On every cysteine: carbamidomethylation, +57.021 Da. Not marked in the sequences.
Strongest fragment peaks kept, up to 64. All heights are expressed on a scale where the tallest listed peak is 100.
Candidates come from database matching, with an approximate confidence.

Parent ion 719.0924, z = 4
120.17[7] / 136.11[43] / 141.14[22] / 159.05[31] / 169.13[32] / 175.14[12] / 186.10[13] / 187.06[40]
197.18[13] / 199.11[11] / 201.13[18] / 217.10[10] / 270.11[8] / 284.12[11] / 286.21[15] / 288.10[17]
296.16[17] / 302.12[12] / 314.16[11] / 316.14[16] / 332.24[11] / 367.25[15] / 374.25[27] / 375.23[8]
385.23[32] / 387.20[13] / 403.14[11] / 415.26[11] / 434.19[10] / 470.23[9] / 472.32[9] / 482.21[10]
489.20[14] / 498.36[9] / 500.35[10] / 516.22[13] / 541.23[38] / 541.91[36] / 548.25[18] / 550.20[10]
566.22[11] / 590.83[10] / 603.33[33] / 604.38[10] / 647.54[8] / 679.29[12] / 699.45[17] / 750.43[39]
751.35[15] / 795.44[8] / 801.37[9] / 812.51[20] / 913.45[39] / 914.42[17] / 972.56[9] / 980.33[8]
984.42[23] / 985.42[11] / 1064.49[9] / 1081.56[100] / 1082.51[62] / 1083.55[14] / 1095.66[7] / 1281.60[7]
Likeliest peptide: DAESYLGEDITDAVITVPAYFNDAQR (99%)
Calculated monoisotopic mass: 2872.3403 Da | Precursor mass error: +0.1 ppm | Source protein: Chaperone protein DnaK (dnaK, A0QQC8) | Species: Mycolicibacterium smegmatis
Assigned peaks: y9 (1081.56), y9 13C (1082.51), imm. Y (136.11), b2 (187.06), y7 (913.45), y6 (750.43), y9++ (541.23), y5 (603.33), b4-H2O (385.23), b2-H2O (169.13), a2 (159.05), y3 (374.25), y8 (984.42), b5-H2O (548.25), y7 13C (914.42), a3 (288.10), b3 (316.14), y6 13C (751.35), y2-NH3 (286.21), y4 (489.20), b6 (679.29), y1 (175.14), y8 13C (985.42), b4 (403.14), b5 (566.22), y10++ (590.83), y5 13C (604.38), y9-NH3 (1064.49), b9 (980.33), y11 (1281.60), imm. F (120.17)

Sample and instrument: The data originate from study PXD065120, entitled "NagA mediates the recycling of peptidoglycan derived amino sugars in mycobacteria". Source organism: Mycolicibacterium smegmatis. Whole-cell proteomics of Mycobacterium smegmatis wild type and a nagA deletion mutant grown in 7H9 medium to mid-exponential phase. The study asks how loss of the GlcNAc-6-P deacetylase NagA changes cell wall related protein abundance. Experimental condition: material: whole cells; medium: Middlebrook 7H9; time: mid-exponential phase (OD600 0.8); genotype: wild type. Cleaved with trypsin. Source instrument: Orbitrap Fusion. Fragment masses are of low resolution, good to about 0.5 m/z.